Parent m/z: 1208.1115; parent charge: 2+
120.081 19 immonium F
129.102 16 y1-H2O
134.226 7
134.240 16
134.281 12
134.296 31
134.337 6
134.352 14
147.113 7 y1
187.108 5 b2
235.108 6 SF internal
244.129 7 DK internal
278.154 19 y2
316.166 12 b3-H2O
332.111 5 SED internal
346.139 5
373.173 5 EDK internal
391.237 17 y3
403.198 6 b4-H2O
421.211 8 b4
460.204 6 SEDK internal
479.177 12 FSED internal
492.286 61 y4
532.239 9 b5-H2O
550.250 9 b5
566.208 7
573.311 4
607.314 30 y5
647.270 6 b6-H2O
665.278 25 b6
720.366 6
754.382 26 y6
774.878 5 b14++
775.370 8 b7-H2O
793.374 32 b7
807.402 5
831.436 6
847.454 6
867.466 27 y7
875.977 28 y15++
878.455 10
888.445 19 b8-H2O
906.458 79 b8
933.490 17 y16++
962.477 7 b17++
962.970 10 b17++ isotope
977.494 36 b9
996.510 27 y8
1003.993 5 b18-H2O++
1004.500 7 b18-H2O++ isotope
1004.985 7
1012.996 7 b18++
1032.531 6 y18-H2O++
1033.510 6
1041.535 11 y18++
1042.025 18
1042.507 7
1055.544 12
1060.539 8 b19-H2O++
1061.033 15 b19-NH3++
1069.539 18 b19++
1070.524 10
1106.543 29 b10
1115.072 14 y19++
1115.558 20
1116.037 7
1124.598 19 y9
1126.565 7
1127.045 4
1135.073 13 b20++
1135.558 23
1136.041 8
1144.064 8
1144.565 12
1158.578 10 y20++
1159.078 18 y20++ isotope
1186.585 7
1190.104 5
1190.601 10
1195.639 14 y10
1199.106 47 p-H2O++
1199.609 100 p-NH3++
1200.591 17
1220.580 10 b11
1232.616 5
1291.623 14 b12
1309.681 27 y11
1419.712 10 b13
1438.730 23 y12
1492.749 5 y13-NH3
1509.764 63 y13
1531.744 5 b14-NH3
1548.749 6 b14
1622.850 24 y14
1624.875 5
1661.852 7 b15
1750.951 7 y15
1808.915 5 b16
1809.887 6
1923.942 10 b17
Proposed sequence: VSFSEDKIAENAKELFDTLMK
Conf.: 0.99
Molecular formula: C107H171N25O36S | Mass error: +1.9 ppm | Share of listed intensity explained: 78% | Cleavages seen: 20 of 20 | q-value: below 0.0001 | From protein: Large ribosomal subunit protein uL1 (rplA, F0RA33) | Protein positions: 178-198 | Taxon: Cellulophaga lytica | Observed mass: 2414.208 Da | Order not fixed by the main ion series: none

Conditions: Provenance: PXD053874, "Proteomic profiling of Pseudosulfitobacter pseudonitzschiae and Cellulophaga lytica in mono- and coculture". Species in the dataset: Cellulophaga lytica and Pseudosulfitobacter pseudonitzschiae. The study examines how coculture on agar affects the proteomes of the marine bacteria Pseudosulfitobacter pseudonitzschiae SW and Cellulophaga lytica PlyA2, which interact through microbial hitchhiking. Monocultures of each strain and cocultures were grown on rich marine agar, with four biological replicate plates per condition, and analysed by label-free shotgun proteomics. Sample conditions: material: cells from agar colonies; medium: RMAR agar (1.2% agar). Digestion enzyme: trypsin. Instrument = Orbitrap Exploris 480; fragmentation = HCD.